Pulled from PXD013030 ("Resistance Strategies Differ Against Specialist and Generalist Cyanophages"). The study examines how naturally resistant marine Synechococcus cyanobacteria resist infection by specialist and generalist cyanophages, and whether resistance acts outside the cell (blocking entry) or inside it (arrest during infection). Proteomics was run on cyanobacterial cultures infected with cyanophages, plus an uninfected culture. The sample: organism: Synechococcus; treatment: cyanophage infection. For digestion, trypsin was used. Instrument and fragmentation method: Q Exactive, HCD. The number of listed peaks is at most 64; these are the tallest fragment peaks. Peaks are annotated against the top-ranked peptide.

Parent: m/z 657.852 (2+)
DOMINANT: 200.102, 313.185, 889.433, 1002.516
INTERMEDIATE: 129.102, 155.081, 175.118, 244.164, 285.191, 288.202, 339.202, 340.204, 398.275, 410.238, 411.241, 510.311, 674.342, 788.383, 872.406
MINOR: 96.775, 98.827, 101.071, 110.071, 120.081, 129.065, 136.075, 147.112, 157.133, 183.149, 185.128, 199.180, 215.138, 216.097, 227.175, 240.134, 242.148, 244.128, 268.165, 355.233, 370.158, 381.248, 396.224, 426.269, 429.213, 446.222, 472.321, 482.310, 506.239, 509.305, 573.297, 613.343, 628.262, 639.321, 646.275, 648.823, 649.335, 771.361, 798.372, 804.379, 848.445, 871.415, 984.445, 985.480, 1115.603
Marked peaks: y1 +K at 147.11, y2 +P at 244.16, y5 +NSQ at 573.30, y6 +T at 674.34, y7 +N at 788.38, y8 +T at 889.43, y9 +I at 1002.52, y10 +L at 1115.60, b2 +AG at 129.07, b3 +A at 200.10, b4 +L at 313.19, b5 +I at 426.27, y1-18 at 129.10, y7-17 at 771.36, y8-18 at 871.42, y8-17 at 872.41, b6-18 at 509.31, a2 at 101.07, a4 at 285.19, a5 at 398.28, parent-17(2+) at 649.34, internal AL-28 at 157.13, internal AL at 185.13, internal LI-28 at 199.18, internal IT at 215.14, internal TN at 216.10, internal LI at 227.18, internal GAL at 242.15, internal GALI at 355.23
Top hit: AGALITNTNSQPK [0.99]
PTMs: none
Bonds covered: 9 of 12
Cleavage: one end was not made by the enzyme